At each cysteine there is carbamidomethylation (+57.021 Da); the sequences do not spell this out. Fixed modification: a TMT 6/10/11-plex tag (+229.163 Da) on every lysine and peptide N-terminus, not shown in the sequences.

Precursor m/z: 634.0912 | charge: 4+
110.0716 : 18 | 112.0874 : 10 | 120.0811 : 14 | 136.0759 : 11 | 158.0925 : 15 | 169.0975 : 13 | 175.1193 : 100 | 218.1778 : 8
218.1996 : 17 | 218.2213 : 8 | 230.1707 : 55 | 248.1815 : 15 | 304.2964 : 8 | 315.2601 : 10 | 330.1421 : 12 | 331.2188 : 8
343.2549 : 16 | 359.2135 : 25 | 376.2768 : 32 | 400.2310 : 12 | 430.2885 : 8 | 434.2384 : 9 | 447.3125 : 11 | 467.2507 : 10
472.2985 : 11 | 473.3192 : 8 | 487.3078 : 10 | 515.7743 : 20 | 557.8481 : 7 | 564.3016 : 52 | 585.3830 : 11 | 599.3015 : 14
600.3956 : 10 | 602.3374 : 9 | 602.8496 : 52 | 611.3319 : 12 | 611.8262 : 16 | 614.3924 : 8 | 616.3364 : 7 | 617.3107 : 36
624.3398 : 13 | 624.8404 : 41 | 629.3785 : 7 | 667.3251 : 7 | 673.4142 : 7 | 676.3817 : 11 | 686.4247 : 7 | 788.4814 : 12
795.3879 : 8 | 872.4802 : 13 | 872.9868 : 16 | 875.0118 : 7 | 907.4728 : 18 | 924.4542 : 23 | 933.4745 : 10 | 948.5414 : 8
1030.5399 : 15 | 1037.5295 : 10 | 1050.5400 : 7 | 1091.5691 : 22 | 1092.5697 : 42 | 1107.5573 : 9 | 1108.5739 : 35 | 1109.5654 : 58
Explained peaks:
- 175.1193: y1
- 400.2310: y4
- 467.2507: y9++
- 1030.5399: y10
- 515.7743: y10++
- 564.3016: y11++
- 617.3107: b5
- 158.0925: y1-NH3
- 599.3015: b5-H2O
- 1050.5400: b10-H2O
- 110.0716: Imm-H
- 112.0874: Imm-R-NH3
- 230.1707: cleaved tag
Rank 1: GDGGTPPVGTVAPAPPPLAHDAPGR (highly likely)
Calculated mass: 2532.3288 Da; Mass error: +2.7 ppm; Matched intensity: 32%; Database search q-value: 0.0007; Neutral mass: 2532.336 Da

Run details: The analysed material came from Rattus norvegicus. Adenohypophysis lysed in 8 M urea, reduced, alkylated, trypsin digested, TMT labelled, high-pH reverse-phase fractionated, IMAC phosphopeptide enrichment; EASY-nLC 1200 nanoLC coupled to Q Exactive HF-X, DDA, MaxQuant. Sample conditions: material: adenohypophysis; multiplexed conditions: negative control and GnRH (gonadorelin) treated. The enzyme used for digestion was trypsin. Fragment ions were generated by HCD.